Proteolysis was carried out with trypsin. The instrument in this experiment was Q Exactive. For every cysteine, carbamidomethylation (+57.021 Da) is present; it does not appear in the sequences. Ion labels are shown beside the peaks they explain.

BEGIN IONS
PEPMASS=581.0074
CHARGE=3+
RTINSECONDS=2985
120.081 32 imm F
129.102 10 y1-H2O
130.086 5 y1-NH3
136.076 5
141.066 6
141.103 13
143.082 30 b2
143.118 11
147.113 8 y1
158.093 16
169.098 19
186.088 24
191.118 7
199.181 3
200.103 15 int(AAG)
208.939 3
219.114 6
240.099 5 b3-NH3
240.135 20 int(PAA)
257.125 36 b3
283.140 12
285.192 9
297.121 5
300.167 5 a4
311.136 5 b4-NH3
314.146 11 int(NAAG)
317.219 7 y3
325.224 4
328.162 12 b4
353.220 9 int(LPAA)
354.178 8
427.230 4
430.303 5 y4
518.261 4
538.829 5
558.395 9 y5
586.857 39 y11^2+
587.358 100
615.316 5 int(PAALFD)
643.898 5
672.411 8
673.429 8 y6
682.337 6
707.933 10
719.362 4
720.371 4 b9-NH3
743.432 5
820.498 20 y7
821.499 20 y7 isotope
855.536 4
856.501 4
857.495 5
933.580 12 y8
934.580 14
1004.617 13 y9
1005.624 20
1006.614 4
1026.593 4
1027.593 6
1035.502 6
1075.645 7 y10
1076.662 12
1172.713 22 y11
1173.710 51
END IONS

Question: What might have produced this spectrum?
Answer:
1) AANAAGLPAALFDKLGLK (prob. 0.99)